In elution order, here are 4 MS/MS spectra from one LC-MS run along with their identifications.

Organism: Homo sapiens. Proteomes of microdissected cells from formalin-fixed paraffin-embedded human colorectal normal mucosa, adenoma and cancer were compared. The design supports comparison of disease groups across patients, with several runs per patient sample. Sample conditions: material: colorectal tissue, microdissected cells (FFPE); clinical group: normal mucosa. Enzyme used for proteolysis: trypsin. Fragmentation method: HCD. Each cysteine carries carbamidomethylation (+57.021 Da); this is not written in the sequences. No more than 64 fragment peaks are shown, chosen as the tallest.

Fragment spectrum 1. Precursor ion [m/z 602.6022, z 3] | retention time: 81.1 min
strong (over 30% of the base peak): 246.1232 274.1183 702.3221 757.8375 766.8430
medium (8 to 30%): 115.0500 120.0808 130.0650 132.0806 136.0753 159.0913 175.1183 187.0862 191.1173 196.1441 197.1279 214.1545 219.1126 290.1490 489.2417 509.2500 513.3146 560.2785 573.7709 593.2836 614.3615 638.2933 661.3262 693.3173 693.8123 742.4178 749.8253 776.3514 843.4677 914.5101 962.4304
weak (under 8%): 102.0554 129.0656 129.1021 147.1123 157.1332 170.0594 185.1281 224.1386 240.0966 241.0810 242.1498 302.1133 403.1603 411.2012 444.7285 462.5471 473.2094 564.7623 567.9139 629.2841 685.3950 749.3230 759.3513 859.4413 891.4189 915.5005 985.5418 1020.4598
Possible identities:
1. SWEQEEEEEEVRAR - high
Formula: C74H112N22O31
Precursor error: -0.9 ppm
Cleavages seen: 7 of 13
Peak annotations: 102.0554 = imm. E | 159.0913 = imm. W | 175.1183 = y1+ | 246.1232 = a2+ | 274.1183 = b2+ | 403.1603 = b3+ | 444.7285 = y7++ | 509.2500 = y8++ | 564.7623 = y9-H2O++ | 573.7709 = y9++ | 629.2841 = y10-H2O++ | 638.2933 = y10++ | 693.3173 = y11-H2O++ | 693.8123 = y11-NH3++ | 702.3221 = y11++ | 757.8375 = y12-H2O++ | 766.8430 = y12++

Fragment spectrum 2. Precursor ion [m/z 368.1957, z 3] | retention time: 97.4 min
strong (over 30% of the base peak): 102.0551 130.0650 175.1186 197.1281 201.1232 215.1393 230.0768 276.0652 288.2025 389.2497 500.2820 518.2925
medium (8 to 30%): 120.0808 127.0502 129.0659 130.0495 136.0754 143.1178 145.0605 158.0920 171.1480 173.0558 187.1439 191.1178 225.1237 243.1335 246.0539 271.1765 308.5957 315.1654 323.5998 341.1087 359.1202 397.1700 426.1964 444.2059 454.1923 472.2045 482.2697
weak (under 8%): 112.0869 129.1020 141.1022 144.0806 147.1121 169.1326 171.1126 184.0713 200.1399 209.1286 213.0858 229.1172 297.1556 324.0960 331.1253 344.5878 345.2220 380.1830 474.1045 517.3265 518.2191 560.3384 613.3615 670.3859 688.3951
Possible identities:
1. EIDGGLETLR - high
Formula: C46H79N13O18
Precursor error: -1.2 ppm
Cleavages seen: 7 of 9
Peak annotations: 102.0551 = a1+ | 112.0869 = imm. R-NH3 | 143.1178 = int. GL-CO | 145.0605 = int. DG-CO | 158.0920 = y1-NH3+ | 171.1126 = int. GL | 173.0558 = int. DG | 175.1186 = y1+ | 201.1232 = int. ID-CO | 215.1393 = a2+ | 225.1237 = b2-H2O+ | 229.1172 = int. ID | 230.0768 = int. DGG | 243.1335 = b2+ | 271.1765 = y2-NH3+ | 288.2025 = y2+ | 389.2497 = y3+ | 397.1700 = b4-H2O+ | 444.2059 = a5+ | 454.1923 = b5-H2O+ | 472.2045 = b5+ | 500.2820 = y4-H2O+ | 518.2925 = y4+ | 613.3615 = y5-H2O+ | 670.3859 = y6-H2O+ | 688.3951 = y6+

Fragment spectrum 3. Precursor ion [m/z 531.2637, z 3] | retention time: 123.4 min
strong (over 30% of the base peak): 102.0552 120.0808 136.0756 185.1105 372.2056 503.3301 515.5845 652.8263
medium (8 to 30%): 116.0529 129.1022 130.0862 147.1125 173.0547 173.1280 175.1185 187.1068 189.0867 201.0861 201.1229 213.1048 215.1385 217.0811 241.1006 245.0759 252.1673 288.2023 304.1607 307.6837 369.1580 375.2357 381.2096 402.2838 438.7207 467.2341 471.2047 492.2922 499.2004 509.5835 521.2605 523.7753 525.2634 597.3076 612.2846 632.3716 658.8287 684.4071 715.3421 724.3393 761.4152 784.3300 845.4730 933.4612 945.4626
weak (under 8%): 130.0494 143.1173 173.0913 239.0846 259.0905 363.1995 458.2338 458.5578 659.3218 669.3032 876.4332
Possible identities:
1. [+42.0106]-PMQFLGDEETVRK - high
Formula: C69H110N18O23S
Precursor error: -1.2 ppm
Cleavages seen: 9 of 12
Peak annotations: 102.0552 = imm. E | 120.0808 = imm. F | 129.1022 = y1-H2O+ | 130.0862 = y1-NH3+ | 147.1125 = y1+ | 252.1673 = y4++ | 307.6837 = y5-H2O++ | 372.2056 = y6-H2O++ | 381.2096 = y6++ | 402.2838 = y3+ | 438.7207 = y7++ | 458.2338 = y8-H2O++ | 467.2341 = y8++ | 503.3301 = y4+ | 523.7753 = y9++ | 525.2634 = prec-H2O+++ | 597.3076 = y10++ | 632.3716 = y5+ | 652.8263 = y11-NH3++ | 659.3218 = b5+ | 761.4152 = y6+ | 876.4332 = y7+ | 933.4612 = y8+

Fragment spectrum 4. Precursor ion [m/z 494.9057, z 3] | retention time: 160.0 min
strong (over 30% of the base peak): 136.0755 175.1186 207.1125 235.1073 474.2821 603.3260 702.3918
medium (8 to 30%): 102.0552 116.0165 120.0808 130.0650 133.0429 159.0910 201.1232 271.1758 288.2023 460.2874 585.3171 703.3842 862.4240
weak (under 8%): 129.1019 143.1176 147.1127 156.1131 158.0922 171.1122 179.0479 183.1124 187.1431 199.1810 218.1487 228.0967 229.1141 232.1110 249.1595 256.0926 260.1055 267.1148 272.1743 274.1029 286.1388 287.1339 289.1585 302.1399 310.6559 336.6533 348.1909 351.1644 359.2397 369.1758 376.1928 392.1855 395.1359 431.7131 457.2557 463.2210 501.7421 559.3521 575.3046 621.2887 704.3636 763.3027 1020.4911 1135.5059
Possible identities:
1. AYLDGTCVEWLR - high
Formula: C66H99N17O20S
Precursor error: -1.4 ppm
Cleavages seen: 9 of 11
Peak annotations: 102.0552 = imm. E | 133.0429 = imm. C(cam) | 136.0755 = imm. Y | 158.0922 = y1-NH3+ | 159.0910 = imm. W | 175.1186 = y1+ | 207.1125 = a2+ | 232.1110 = int. CV-CO | 235.1073 = b2+ | 256.0926 = int. DGT-H2O | 260.1055 = int. CV | 271.1758 = y2-NH3+ | 274.1029 = int. DGT | 286.1388 = int. LDG | 288.2023 = y2+ | 348.1909 = b3+ | 431.7131 = y6++ | 457.2557 = y3-NH3+ | 463.2210 = b4+ | 474.2821 = y3+ | 501.7421 = y8-H2O++ | 585.3171 = y4-H2O+ | 603.3260 = y4+ | 621.2887 = b6+ | 702.3918 = y5+ | 763.3027 = b7-H2O+ | 862.4240 = y6+ | 1020.4911 = y8+